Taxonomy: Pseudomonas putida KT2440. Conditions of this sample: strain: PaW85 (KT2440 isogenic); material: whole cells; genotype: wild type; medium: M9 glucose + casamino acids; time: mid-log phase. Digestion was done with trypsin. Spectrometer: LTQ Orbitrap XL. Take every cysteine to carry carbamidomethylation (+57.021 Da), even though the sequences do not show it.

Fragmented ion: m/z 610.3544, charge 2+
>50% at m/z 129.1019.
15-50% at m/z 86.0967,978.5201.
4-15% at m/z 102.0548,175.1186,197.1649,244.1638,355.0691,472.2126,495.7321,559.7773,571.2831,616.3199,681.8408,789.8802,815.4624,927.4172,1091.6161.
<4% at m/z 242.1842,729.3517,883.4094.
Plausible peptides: {"KIYGGGILSSPK": 0.90}
Modified residues: none
Elemental formula: C56H94N14O16
Monoisotopic mass: 1218.6972 Da
Mass error: -2.4 ppm
Bonds covered: 4 of 11
From protein: Phenylalanine-4-hydroxylase (phhA, Q88EH3)
Position in protein: 177-188
Species: Pseudomonas putida
Order not shown by the fragments: G4-S10, P11-K12
Identified fragments:
mz,ion
86.0967,Imm-L/I
129.1019,y1-H2O
242.1842,b2
244.1638,y2
815.4624,y9
978.5201,y10
1091.6161,y11